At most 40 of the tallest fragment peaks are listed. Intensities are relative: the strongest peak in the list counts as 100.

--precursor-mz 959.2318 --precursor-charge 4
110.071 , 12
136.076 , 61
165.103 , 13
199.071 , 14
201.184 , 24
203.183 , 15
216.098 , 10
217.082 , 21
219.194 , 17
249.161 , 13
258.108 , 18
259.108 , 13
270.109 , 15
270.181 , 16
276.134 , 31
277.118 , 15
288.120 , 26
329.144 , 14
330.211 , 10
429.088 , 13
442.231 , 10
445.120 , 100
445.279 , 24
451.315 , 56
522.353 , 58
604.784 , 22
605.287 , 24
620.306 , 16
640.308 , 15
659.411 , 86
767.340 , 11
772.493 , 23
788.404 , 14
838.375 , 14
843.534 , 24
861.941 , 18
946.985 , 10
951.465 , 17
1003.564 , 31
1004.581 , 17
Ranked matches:
1. FQSSAVM[Oxidation]ALQEASEAYLVGLFEDTNLC[Carbamidomethyl]AIHAK[iTRAQ8plex] | highly likely, 90%
PTMs: oxidation on M7, carbamidomethylation on C27 and an iTRAQ 8-plex tag on K32 | Theoretical neutral mass: 3832.8959 Da | Precursor mass error: +0.6 ppm | Source protein: Histone H3 (H3c13, A6KLN8) | Neutral mass: 3832.898 Da
What each peak is: imm H 110.071, imm Y 136.076, int SE-H2O 199.071, int QS 216.098, int SE 217.082, int QE 258.108, b2-NH3 259.108, int EAS-H2O 270.109, int LVG 270.181, b2 276.134, int FE 277.118, int EAS 288.120, int QEA 329.144, y3^2+ 330.211, int ALQE 442.231, y1 451.315, y2 522.353, b6 620.306, y3 659.411, b7 767.340, y4 772.493, y11^2+ 788.404, b8 838.375, y5 843.534, y12^2+ 861.941, y14^2+ 946.985, b9 951.465, y6 1003.564, y6 iso1 1004.581

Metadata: Biological source: Rattus rattus. Rat INS-1E insulinoma cells were treated with palmitate or thapsigargin over a time course (0, 4, 16, 24 h) in biological duplicate, each set labelled with iTRAQ 8-plex. The study maps the beta-cell proteome response to lipotoxicity and ER stress. Sample details: material: INS-1E insulinoma cells; strain: INS-1E. The proteins were cleaved with trypsin. Run on LTQ Orbitrap Velos, fragmented with HCD.